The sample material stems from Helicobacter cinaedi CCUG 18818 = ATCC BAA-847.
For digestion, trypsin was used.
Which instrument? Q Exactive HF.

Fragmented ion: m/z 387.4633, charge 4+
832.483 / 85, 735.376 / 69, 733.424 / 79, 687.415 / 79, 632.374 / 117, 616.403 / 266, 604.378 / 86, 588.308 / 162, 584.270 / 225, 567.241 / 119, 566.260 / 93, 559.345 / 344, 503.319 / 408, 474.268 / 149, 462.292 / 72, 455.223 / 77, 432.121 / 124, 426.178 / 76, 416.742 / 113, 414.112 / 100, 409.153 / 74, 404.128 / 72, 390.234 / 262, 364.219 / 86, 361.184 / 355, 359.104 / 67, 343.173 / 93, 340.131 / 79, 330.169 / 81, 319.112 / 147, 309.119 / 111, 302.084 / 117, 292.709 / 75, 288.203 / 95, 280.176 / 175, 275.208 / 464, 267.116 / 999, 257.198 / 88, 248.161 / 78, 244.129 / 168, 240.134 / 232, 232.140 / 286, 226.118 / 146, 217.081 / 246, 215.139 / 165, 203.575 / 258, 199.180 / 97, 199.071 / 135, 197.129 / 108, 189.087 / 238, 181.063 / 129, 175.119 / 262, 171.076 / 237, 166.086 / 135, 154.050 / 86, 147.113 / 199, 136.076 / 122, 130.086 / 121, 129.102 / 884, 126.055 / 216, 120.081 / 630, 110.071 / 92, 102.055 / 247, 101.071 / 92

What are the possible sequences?
ESQKELSEILDKK
Posterior probability: 99%
Runners-up: none

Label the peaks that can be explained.
imm(Q) = 101.071, a1 = 102.055, y1-H2O = 129.102, y1-NH3 = 130.086, y1 = 147.113, a2 = 189.087, b2-H2O = 199.071, b2 = 217.081, y2-H2O = 257.198, y2 = 275.208, int(ELS) = 330.169, y6-H2O++ = 364.219, y3 = 390.234, y7++ = 416.742, b4-H2O = 455.223, y4 = 503.319, b5-H2O = 584.270, y5 = 616.403, y7 = 832.483

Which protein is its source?
Outer membrane protein (HCBAA847_0796, A0AAI8MLX4), residues 194 to 206.

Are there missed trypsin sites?
Count: 2. Location: after K4 and K12.

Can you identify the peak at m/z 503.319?
Peak m/z 503.319 -> y4: the last 4 residues (LDKK), charge 1+.

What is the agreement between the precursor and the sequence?
Calculation gives m/z 387.4635, hence an error of -0.6 ppm.